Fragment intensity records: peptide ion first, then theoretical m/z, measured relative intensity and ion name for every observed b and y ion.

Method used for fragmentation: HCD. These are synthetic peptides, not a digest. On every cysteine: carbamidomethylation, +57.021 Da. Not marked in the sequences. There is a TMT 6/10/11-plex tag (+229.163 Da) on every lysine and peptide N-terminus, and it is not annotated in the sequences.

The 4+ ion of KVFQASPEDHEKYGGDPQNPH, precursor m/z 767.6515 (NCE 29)
156.077	15	y1+
253.130	40	y2+
343.752	3	b2++
367.172	5	y3+
417.286	3	b3++
481.315	5	b4++
495.231	2	y4+
516.834	4	b5++
560.350	12	b6++
592.284	44	y5+
671.341	2	y10++
673.398	2	b8++
679.315	2	y16+++
695.396	4	b12+++
730.911	20	b9++
735.862	4	y11++
749.751	5	b13+++
799.441	2	b10++
804.392	9	y12++
826.107	100	b16+++
863.962	3	b11++
901.144	11	b18+++
939.159	27	b19+++
971.510	7	b20+++
1119.693	2	b6+
1191.551	2	y19++
1238.657	2	b16++

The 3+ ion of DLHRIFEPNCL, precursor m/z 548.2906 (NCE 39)
132.102	14	y1+
292.133	17	y2+
298.174	3	b3++
345.197	30	b1+
376.224	34	b4++
432.766	14	b5++
458.281	9	b2+
503.228	1	y4+
506.301	26	b6++
570.822	100	b7++
595.340	5	b3+
619.348	19	b8++
676.370	53	b9++
1140.636	2	b7+

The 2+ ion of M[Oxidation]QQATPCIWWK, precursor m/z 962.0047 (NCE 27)
376.276	66	y1+
377.206	23	b1+
505.264	14	b2+
562.355	56	y2+
633.323	21	b3+
704.360	27	b4+
748.434	54	y3+
805.408	67	b5+
861.518	9	y4+
1062.491	7	b7+
1118.602	100	y6+
1175.575	14	b8+
1219.650	19	y7+
1290.687	17	y8+
1361.654	10	b9+
1418.745	9	y9+